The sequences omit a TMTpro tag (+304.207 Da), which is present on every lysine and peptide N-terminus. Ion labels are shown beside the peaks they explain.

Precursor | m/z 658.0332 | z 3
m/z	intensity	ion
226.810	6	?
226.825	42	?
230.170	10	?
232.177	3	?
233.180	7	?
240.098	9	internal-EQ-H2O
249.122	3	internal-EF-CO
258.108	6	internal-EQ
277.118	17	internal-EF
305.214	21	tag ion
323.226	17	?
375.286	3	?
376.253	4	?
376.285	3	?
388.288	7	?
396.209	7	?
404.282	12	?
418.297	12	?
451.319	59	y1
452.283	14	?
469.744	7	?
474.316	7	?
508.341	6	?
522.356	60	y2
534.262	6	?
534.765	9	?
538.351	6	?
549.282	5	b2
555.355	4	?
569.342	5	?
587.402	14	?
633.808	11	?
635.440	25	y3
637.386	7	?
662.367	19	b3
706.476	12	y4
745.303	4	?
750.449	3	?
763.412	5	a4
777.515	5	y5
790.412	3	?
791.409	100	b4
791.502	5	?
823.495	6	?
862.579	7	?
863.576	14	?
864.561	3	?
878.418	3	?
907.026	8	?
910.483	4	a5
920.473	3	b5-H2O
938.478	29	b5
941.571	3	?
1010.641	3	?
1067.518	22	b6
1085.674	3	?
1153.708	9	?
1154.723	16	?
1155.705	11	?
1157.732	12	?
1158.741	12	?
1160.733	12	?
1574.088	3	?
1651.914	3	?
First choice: ES[Formyl]LEFEQAALAK
Match probability: 90%
Molecular formula: C76[13C]14H144N16[15N]4O28
Monoisotopic mass: 1971.0810 Da
Error: -1.6 ppm
Matched intensity: 52%
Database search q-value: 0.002
Protein match: Bacterioferritin (bfr, Q6MMV9)
Position in protein: 91-102
Protein's organism: Bdellovibrio bacteriovorus
Measured neutral mass: 1971.078 Da
Order not shown by the fragments: E1-S2

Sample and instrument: Peptides were produced with trypsin as the protease. Acquired on Orbitrap Fusion Lumos.